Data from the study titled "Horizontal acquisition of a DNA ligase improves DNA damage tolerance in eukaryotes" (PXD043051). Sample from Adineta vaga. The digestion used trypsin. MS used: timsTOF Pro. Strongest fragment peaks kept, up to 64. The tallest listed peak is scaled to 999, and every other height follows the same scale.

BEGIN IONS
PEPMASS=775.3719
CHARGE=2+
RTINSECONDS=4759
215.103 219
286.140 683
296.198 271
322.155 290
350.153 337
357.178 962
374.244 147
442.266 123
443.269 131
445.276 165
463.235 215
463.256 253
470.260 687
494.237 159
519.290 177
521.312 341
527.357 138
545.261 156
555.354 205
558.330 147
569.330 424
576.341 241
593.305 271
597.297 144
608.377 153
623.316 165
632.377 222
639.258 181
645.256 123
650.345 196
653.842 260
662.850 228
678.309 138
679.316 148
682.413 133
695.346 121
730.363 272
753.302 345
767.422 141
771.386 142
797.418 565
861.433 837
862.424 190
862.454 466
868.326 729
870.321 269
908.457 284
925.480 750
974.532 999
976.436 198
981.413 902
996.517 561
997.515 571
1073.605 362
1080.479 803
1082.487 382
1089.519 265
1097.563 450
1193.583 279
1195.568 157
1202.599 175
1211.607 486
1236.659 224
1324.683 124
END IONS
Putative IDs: {"DVAALVIDNGSGMC[Carbamidomethyl]K": "50%", "DVAAIVIDNGSGMC[Carbamidomethyl]K": "50%"}
These differ only by I and L, which have the same mass.
Neutral mass: 1548.729 Da
Peak assignments for the first candidate:
215.103	b2
286.140	b3
357.178	b4
442.266	a5
470.260	b5
569.330	b6
639.258	y6
682.413	b7
753.302	y7
868.326	y8
981.413	y9
1080.479	y10